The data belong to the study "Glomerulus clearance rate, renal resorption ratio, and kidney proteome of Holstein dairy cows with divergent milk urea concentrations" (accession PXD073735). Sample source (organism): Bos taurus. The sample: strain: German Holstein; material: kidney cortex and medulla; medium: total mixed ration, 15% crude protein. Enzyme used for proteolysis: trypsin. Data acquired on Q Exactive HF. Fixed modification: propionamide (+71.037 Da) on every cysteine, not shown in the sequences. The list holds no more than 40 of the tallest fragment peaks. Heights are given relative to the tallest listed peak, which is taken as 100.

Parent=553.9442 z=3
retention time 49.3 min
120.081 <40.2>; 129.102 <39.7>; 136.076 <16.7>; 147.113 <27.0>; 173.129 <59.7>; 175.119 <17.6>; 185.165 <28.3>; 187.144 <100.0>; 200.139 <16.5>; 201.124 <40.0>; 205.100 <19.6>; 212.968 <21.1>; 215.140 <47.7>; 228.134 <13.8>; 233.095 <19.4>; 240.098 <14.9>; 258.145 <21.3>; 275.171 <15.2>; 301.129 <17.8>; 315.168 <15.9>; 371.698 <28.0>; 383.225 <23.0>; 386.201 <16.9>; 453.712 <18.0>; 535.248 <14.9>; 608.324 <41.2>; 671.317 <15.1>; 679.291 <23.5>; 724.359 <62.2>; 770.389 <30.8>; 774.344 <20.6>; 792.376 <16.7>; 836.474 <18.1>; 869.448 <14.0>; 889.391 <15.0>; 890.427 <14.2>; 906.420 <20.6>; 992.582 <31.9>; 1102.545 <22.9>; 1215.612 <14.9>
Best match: LEYHQVVQQMEQK 99%
Molecular formula: C72H114N20O23S | Calculated monoisotopic mass: 1658.8086 Da | Cleavages seen: 6 of 12 | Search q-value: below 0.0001 | Taxon: Bos taurus | Precursor neutral mass: 1658.811 Da
Annotation: 129.10 (y1-H2O+); 136.08 (imm. Y); 147.11 (y1+); 215.14 (a2+); 258.15 (y2-NH3+); 275.17 (y2+); 386.20 (y3-H2O+); 535.25 (y4+); 671.32 (b5+); 770.39 (b6+); 774.34 (y6-NH3+); 869.45 (b7+); 890.43 (y7+)